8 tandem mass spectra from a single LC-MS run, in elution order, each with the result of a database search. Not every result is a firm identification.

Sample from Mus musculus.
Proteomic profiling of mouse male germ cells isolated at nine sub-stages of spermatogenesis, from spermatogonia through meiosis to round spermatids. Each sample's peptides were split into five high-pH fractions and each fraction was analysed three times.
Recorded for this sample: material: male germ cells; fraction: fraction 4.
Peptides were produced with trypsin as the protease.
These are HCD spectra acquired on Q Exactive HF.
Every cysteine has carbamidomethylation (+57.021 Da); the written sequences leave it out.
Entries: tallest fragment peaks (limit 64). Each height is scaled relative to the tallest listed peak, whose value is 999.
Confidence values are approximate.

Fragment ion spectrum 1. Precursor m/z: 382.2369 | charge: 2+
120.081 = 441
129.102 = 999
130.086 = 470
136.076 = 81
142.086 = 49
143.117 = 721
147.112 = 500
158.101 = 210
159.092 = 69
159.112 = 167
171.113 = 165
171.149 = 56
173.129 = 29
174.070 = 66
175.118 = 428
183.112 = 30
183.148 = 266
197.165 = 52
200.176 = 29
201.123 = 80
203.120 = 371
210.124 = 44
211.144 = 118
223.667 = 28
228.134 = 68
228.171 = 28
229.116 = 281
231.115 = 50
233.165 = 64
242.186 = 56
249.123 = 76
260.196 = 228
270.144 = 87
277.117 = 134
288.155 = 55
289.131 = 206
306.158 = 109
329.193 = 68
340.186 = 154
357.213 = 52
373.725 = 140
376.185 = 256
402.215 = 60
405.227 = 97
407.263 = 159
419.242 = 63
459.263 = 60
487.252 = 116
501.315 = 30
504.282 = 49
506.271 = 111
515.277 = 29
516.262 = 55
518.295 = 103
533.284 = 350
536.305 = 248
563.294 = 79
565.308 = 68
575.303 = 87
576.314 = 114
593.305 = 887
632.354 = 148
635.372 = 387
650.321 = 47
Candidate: none found

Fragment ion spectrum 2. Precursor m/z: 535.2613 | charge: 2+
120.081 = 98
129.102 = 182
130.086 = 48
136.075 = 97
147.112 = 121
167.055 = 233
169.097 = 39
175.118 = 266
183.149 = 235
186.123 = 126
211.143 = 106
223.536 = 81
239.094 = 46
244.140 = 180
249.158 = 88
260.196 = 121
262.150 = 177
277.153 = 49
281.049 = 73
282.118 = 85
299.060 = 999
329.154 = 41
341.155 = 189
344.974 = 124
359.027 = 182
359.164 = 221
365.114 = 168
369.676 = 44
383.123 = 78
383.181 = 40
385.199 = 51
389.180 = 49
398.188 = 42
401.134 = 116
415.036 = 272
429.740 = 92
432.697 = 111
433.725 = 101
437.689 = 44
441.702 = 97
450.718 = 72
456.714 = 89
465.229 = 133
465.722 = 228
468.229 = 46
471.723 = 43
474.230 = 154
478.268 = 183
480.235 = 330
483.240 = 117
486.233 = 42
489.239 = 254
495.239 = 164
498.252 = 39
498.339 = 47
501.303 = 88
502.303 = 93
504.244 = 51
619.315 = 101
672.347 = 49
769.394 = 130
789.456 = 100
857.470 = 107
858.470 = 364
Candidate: unknown

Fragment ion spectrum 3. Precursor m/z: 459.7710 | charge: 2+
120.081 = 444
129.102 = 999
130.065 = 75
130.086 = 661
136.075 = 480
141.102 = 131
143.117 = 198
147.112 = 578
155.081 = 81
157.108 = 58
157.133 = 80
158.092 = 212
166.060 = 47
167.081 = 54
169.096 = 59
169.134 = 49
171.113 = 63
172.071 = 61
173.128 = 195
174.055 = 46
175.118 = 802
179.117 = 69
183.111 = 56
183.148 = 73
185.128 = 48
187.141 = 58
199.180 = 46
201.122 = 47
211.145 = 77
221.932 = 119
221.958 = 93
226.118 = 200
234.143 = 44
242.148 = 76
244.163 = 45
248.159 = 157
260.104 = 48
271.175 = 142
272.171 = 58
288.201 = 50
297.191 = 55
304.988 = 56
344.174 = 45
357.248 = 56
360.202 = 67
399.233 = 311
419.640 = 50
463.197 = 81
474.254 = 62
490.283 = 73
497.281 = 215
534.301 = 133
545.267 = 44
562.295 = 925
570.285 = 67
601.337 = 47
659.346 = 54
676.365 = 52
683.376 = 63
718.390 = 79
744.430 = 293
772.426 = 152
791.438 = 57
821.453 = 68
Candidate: RIEYPLK 30%
What each peak is: y(1) (147.11) | y(3) (357.25) | b(3) (399.23) | b(4) (562.30) | b(5) (659.35) | b(6) (772.43) | y(1)-H2O (129.10) | y(1)-NH3 (130.09) | y(6)-H2O (744.43) | b(4)-NH3 (545.27) | a(4) (534.30) | Y immonium (136.08)

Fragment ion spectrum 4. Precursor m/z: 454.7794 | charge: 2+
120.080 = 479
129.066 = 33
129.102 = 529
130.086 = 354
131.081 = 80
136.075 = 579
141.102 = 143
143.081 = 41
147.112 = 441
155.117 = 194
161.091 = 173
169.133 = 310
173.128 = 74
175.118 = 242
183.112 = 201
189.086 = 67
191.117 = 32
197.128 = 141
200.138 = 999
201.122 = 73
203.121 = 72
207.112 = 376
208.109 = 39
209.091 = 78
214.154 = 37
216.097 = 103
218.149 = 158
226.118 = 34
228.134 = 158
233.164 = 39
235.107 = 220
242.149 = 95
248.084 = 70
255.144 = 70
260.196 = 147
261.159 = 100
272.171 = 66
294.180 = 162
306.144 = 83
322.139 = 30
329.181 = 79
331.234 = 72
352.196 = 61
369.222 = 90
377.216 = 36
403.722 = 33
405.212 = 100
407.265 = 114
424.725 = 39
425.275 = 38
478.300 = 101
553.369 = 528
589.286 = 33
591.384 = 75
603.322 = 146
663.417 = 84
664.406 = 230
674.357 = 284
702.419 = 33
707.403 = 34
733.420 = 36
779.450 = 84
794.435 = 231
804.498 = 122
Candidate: NIQPPVIK 55%
What each peak is: y(1) (147.11) | y(2) (260.20) | y(5) (553.37) | b(2) (228.13) | y(1)-H2O (129.10) | y(1)-NH3 (130.09) | y(6)-NH3 (664.41) | a(2) (200.14) | int(PPV) (294.18) | int(PPVI) (407.27)

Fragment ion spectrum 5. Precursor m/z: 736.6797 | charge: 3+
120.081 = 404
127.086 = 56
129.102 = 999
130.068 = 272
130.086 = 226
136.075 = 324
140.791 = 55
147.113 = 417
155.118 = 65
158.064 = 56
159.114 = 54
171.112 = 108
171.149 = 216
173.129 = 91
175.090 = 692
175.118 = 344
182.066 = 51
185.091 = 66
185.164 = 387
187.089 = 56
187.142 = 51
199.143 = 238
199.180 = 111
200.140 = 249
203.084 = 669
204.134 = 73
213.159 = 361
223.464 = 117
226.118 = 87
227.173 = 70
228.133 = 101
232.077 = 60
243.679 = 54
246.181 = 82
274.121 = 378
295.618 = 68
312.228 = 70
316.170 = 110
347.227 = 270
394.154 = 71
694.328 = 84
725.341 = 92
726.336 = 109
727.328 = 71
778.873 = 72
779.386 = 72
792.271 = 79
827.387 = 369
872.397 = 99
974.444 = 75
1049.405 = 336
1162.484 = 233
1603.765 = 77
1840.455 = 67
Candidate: unassigned

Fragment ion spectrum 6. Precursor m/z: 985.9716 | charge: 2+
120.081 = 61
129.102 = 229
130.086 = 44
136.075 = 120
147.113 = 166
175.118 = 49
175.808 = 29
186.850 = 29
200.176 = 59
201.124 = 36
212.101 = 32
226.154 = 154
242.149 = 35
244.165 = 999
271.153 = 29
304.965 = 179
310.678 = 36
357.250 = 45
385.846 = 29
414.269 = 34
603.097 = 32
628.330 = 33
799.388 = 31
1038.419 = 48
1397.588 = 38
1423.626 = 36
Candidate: none found

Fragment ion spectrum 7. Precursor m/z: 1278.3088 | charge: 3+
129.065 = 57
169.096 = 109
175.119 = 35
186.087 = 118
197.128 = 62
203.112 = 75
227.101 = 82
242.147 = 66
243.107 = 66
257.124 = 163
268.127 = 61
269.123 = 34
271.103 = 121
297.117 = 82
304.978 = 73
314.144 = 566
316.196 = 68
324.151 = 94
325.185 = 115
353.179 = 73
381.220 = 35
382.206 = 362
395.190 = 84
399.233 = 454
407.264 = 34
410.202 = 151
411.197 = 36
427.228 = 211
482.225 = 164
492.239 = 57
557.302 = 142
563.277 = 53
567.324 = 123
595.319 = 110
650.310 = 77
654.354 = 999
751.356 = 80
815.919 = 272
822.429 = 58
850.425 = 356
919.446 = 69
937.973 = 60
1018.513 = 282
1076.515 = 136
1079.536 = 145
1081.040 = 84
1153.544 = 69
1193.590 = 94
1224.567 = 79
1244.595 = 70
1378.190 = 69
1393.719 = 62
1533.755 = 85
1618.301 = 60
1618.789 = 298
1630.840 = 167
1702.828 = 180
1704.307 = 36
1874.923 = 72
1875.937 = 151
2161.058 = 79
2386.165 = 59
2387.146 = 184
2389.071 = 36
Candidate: not identified

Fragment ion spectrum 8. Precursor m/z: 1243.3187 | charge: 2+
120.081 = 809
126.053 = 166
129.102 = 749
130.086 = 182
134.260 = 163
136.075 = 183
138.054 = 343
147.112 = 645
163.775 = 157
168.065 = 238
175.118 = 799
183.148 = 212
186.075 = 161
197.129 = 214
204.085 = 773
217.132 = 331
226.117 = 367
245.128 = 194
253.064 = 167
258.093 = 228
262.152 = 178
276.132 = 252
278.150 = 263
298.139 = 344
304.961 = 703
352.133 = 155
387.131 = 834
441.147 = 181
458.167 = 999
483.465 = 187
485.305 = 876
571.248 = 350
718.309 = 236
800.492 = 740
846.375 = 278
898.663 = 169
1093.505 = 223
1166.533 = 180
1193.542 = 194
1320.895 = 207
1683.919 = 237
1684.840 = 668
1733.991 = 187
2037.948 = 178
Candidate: unidentified